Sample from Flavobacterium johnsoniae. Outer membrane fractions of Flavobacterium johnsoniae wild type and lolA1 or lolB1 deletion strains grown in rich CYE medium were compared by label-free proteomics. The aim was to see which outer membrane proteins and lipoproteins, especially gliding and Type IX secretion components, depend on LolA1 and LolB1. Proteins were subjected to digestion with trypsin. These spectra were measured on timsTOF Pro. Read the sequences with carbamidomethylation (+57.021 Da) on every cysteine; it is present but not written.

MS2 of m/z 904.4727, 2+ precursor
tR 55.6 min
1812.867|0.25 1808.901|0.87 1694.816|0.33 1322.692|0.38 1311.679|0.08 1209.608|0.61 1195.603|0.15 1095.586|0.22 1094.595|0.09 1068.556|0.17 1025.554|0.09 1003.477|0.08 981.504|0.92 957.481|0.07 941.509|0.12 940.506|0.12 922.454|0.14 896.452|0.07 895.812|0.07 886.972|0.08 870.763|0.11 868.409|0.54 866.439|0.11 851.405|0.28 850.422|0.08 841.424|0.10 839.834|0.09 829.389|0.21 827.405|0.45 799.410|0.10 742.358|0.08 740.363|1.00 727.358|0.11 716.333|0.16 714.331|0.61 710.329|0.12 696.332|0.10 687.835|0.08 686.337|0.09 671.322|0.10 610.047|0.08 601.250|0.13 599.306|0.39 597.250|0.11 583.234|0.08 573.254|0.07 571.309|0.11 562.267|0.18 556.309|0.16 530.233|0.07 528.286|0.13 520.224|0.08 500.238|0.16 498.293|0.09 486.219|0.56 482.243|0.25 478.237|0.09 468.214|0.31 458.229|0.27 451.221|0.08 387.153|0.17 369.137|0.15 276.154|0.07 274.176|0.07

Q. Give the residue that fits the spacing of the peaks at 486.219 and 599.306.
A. The residue matching the gap of 113.087 is leucine or isoleucine (L/I), residue mass 113.084.

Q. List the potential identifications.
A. GVDDVIDILQPDAFYK
Probability correct: 90%

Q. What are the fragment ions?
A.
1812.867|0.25[n/a] 1808.901|0.87[n/a] 1694.816|0.33[n/a] 1322.692|0.38[y11] 1311.679|0.08[n/a] 1209.608|0.61[y10] 1195.603|0.15[n/a] 1095.586|0.22[n/a] 1094.595|0.09[y9] 1068.556|0.17[b10] 1025.554|0.09[n/a] 1003.477|0.08[n/a] 981.504|0.92[y8] 957.481|0.07[n/a] 941.509|0.12[b9 iso1] 940.506|0.12[b9] 922.454|0.14[n/a] 896.452|0.07[n/a] 895.812|0.07[n/a] 886.972|0.08[n/a] 870.763|0.11[n/a] 868.409|0.54[y7] 866.439|0.11[n/a] 851.405|0.28[y7-NH3] 850.422|0.08[y7-H2O] 841.424|0.10[n/a] 839.834|0.09[n/a] 829.389|0.21[n/a] 827.405|0.45[b8] 799.410|0.10[n/a] 742.358|0.08[n/a] 740.363|1.00[y6] 727.358|0.11[n/a] 716.333|0.16[n/a] 714.331|0.61[b7] 710.329|0.12[n/a] 696.332|0.10[b7-H2O] 687.835|0.08[n/a] 686.337|0.09[a7] 671.322|0.10[n/a] 610.047|0.08[n/a] 601.250|0.13[n/a] 599.306|0.39[b6] 597.250|0.11[n/a] 583.234|0.08[n/a] 573.254|0.07[n/a] 571.309|0.11[a6] 562.267|0.18[n/a] 556.309|0.16[n/a] 530.233|0.07[n/a] 528.286|0.13[y4] 520.224|0.08[n/a] 500.238|0.16[n/a] 498.293|0.09[n/a] 486.219|0.56[b5] 482.243|0.25[y8-H2O²⁺] 478.237|0.09[n/a] 468.214|0.31[b5-H2O] 458.229|0.27[n/a] 451.221|0.08[n/a] 387.153|0.17[b4] 369.137|0.15[b4-H2O] 276.154|0.07[n/a] 274.176|0.07[n/a]

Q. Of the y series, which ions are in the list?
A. y4, y6, y7, y8, y9, y10 and y11.

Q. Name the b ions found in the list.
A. b4, b5, b6, b7, b8, b9 and b10.